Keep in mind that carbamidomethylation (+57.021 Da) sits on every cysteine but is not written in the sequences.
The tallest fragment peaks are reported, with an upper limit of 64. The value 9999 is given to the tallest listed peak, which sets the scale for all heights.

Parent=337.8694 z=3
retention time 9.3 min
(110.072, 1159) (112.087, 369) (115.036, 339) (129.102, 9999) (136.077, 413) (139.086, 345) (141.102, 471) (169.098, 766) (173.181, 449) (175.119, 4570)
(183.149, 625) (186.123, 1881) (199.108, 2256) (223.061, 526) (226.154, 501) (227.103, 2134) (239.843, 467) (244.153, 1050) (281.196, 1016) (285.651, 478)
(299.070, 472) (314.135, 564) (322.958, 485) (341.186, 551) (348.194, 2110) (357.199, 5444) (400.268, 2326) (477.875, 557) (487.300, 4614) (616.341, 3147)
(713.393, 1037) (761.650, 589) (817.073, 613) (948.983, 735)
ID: GKLPESPKR
Estimated confidence: confident
Also possible: n/a
Molecular formula: C44H78N14O13
Mass error: -0.9 ppm
Intensity explained: 65%
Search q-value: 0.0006
Observed mass: 1010.586 Da
Assignments: {"y1": 175.119, "y3": 400.268, "y4": 487.300, "y4^2": 244.153, "y5": 616.341, "y6": 713.393, "y6^2": 357.199, "b2": 186.123, "y6-H2O^2": 348.194, "b2-NH3": 169.098, "b3-H2O": 281.196, "b3-H2O^2": 141.102, "PE-CO internal": 199.108, "PK internal": 226.154, "PE internal": 227.103, "PES internal": 314.135, "immonium R-NH3": 112.087}

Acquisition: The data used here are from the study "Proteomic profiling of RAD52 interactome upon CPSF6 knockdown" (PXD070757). Species of origin: Homo sapiens. Recorded for this sample: strain: HEK293T; material: cells; genotype: control shRNA; extract: anti-FLAG immunoprecipitation. The peptides come from proteins digested with trypsin. Fragmentation was carried out by HCD, with Q Exactive as the instrument.